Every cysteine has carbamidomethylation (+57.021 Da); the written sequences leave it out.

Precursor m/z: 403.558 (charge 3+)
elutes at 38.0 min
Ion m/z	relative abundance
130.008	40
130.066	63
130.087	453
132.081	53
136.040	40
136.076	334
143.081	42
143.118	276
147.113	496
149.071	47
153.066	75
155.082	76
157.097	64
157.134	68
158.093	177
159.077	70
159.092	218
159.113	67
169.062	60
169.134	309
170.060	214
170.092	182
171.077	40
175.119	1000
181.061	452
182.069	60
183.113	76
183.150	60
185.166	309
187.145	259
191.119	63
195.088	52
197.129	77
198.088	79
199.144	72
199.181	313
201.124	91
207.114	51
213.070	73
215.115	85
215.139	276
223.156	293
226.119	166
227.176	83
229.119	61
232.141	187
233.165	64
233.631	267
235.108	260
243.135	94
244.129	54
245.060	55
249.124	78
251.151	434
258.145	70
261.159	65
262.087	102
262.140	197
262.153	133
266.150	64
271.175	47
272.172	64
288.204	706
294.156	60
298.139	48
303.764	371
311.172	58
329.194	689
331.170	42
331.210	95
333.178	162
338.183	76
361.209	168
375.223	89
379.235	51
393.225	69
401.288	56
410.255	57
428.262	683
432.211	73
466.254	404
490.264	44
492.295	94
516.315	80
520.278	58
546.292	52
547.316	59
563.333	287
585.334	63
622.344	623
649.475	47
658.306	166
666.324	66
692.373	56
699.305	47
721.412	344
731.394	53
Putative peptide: NM[Oxidation]LLVGVHGPR (confident)
Modifications: oxidation on M2
Theoretical neutral mass: 1207.6496 Da
Cleavages seen: 7 of 10
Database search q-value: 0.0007
From protein: Filamin A (FLNA, F7BH02)
Species: Equus caballus
Neutral mass: 1207.652 Da
Specificity: one end was not made by the enzyme
Order taken from the database: N1-M2, G6-V7
Peaks accounted for:
- y1, 175.119
- y2, 272.172
- y3, 329.194
- y4, 466.254
- y4(2+), 233.631
- y6, 622.344
- y7, 721.412
- y7(2+), 361.209
- b2, 262.087
- y1-NH3, 158.093
- b2-CH4SO, 198.088
- b2-NH3, 245.060
- b3-CH4SO, 311.172
- int(GVH), 294.156
- int(VGVH), 393.225

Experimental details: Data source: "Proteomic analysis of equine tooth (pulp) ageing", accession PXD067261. Organism of origin: Equus caballus. The sample: material: dental pulp of cheek tooth; extract: guanidine hydrochloride extract. Digestion enzyme: trypsin. The instrument used was Q Exactive HF.